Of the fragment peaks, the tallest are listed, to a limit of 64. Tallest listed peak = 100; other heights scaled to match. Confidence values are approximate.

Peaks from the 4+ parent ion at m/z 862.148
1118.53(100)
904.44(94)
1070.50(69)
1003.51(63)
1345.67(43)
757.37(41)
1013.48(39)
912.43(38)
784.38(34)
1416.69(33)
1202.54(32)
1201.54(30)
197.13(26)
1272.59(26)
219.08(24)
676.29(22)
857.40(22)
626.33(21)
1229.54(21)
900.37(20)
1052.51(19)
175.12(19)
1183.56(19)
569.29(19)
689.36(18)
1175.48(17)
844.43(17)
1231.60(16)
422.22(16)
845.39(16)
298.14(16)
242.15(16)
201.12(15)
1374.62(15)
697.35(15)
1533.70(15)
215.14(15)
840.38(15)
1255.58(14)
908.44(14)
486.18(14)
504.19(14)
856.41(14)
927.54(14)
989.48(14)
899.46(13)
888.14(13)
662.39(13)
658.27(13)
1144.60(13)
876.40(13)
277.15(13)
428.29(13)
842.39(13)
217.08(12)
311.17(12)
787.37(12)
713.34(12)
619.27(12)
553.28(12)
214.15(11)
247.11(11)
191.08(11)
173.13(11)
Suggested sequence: QIESM(+15.99)AISLYGSEIC(+57.02)SEDANLDVFMNSHIR
Probability correct: 90%
Competing matches: -
Modifications: oxidation on M5 and carbamidomethylation on C15
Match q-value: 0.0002
Protein match: Amine oxidase domain-containing protein (g.28406, A0A1B6GBZ3)
Protein positions: 192-221
Stretches of unproven order: Q1-I2, E3-A6, I7-S8, Y10-D18, N26-I29
Explained peaks:
1118.53(100) (y9)
904.44(94) (y7)
1070.50(69) (unassigned)
1003.51(63) (y8)
1345.67(43) (y11)
757.37(41) (y6)
1013.48(39) (unassigned)
912.43(38) (unassigned)
784.38(34) (unassigned)
1416.69(33) (y12)
1202.54(32) (unassigned)
1201.54(30) (unassigned)
197.13(26) (unassigned)
1272.59(26) (unassigned)
219.08(24) (unassigned)
676.29(22) (b6)
857.40(22) (y22+++)
626.33(21) (y5)
1229.54(21) (unassigned)
900.37(20) (unassigned)
1052.51(19) (unassigned)
175.12(19) (y1)
1183.56(19) (unassigned)
569.29(19) (unassigned)
689.36(18) (unassigned)
1175.48(17) (unassigned)
844.43(17) (unassigned)
1231.60(16) (y10)
422.22(16) (unassigned)
845.39(16) (unassigned)
298.14(16) (unassigned)
242.15(16) (b2)
201.12(15) (unassigned)
1374.62(15) (unassigned)
697.35(15) (unassigned)
1533.70(15) (unassigned)
215.14(15) (unassigned)
840.38(15) (unassigned)
1255.58(14) (unassigned)
908.44(14) (unassigned)
486.18(14) (unassigned)
504.19(14) (unassigned)
856.41(14) (unassigned)
927.54(14) (unassigned)
989.48(14) (b9)
899.46(13) (unassigned)
888.14(13) (unassigned)
662.39(13) (unassigned)
658.27(13) (b6-H2O)
1144.60(13) (unassigned)
876.40(13) (b8)
277.15(13) (unassigned)
428.29(13) (unassigned)
842.39(13) (unassigned)
217.08(12) (unassigned)
311.17(12) (unassigned)
787.37(12) (unassigned)
713.34(12) (unassigned)
619.27(12) (unassigned)
553.28(12) (unassigned)
214.15(11) (a2)
247.11(11) (unassigned)
191.08(11) (unassigned)
173.13(11) (unassigned)

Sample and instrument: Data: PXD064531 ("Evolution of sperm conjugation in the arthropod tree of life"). The protein sample was treated with trypsin for digestion. Acquired on Orbitrap Fusion Lumos.